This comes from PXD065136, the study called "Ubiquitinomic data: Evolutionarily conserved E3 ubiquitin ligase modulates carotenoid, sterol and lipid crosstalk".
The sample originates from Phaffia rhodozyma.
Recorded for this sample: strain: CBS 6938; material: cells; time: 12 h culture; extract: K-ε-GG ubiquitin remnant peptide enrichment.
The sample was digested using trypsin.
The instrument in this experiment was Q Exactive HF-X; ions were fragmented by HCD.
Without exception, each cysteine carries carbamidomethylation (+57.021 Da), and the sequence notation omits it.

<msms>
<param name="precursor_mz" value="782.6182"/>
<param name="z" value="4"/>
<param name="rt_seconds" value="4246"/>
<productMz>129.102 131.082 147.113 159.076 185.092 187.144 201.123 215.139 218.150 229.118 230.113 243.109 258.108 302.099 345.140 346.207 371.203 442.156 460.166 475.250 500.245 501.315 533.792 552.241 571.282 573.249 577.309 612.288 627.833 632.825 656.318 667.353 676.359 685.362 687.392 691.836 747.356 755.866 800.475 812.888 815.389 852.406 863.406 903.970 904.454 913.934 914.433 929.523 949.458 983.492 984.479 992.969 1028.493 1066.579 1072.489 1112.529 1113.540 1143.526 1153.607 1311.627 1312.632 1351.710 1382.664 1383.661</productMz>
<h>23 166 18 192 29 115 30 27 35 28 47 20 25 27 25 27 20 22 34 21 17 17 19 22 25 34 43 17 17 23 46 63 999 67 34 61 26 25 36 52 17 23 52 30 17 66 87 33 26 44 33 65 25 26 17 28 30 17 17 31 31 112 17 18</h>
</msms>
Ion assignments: 129.102 y1-H2O+ | 131.082 a2+ | 147.113 y1+ | 159.076 b2+ | 201.123 y2-NH3+ | 218.150 y2+ | 229.118 internal-DL | 230.113 b3+ | 243.109 internal-NQ | 258.108 internal-QE | 302.099 internal-ADD | 345.140 b4+ | 346.207 y3+ | 371.203 internal-K[GG]Q | 442.156 b5-H2O+ | 460.166 b5+ | 475.250 y4+ | 500.245 internal-K[GG]QE | 571.282 internal-K[GG]QEA | 573.249 b6+ | 612.288 y11-NH3++ | 656.318 y12++ | 691.836 y13++ | 747.356 y14-NH3++ | 755.866 y14++ | 812.888 y15++ | 815.389 b7+ | 852.406 y23+++ | 863.406 y16++ | 913.934 y17++ | 914.433 y17++ isotope | 949.458 y18++ | 983.492 y9+ | 992.969 y19++ | 1028.493 y20++ | 1072.489 b9+ | 1112.529 y10+ | 1113.540 y10+ isotope | 1143.526 b10+ | 1311.627 y12+ | 1312.632 y12+ isotope | 1382.664 y13+ | 1383.661 y13+ isotope
Best hit: SAADDLK[GG]QEASATTNQAAQEGSHNLEQAK (confident, 99%)
Calculated monoisotopic mass: 3126.4450 Da; Backbone bonds with an ion: 21 of 28; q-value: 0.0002; From protein: Uncharacterized protein (A0A0F7SGU8); Position in protein: 102-130; Measured neutral mass: 3126.444 Da; Order not fixed by the main ion series: S1-A2, Q8-E9, A18-Q19, G21-L25